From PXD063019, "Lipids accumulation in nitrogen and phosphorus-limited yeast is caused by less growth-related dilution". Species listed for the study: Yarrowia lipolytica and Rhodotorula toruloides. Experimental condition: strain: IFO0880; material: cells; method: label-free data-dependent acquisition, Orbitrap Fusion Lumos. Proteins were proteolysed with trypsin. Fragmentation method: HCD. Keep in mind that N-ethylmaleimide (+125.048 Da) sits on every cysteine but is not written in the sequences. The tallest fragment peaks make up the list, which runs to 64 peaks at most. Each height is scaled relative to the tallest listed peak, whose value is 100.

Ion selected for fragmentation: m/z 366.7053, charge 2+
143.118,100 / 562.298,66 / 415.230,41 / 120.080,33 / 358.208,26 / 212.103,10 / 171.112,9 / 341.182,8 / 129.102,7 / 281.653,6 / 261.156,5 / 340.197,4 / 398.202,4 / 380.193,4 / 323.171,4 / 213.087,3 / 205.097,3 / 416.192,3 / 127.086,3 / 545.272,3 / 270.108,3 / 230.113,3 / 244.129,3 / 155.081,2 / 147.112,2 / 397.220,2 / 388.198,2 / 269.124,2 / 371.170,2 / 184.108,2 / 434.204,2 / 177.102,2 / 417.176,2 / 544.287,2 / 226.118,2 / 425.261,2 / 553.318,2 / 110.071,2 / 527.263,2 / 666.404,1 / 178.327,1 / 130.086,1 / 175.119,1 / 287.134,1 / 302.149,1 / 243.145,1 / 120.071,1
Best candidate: GIFGPNK
ID confidence: 0.99
Other candidates: none
Modifications: none | Formula: C34H53N9O9 | Precursor error: -0.8 ppm
Ion assignments:
143.118,100 = a2 / 562.298,66 = y5 / 415.230,41 = y4 / 120.080,33 = imm(F) / 358.208,26 = y3 / 212.103,10 = int(PN) / 171.112,9 = b2 / 341.182,8 = y3-NH3 / 129.102,7 = y1-H2O / 281.653,6 = y5^2 / 261.156,5 = y2 / 340.197,4 = y3-H2O / 398.202,4 = y4-NH3 / 380.193,4 = n/a / 323.171,4 = n/a / 213.087,3 = n/a / 205.097,3 = int(FG) / 416.192,3 = int(FGPN) / 127.086,3 = int(GP-CO) / 545.272,3 = y5-NH3 / 270.108,3 = n/a / 230.113,3 = n/a / 244.129,3 = y2-NH3 / 155.081,2 = int(GP) / 147.112,2 = y1 / 397.220,2 = y4-H2O / 388.198,2 = n/a / 269.124,2 = int(GPN) / 371.170,2 = n/a / 184.108,2 = int(PN-CO) / 434.204,2 = n/a / 177.102,2 = int(FG-CO) / 417.176,2 = n/a / 544.287,2 = n/a / 226.118,2 = n/a / 425.261,2 = n/a / 553.318,2 = n/a / 110.071,2 = n/a / 527.263,2 = n/a / 666.404,1 = n/a / 178.327,1 = n/a / 130.086,1 = y1-NH3 / 175.119,1 = n/a / 287.134,1 = n/a / 302.149,1 = int(FGP) / 243.145,1 = y2-H2O / 120.071,1 = n/a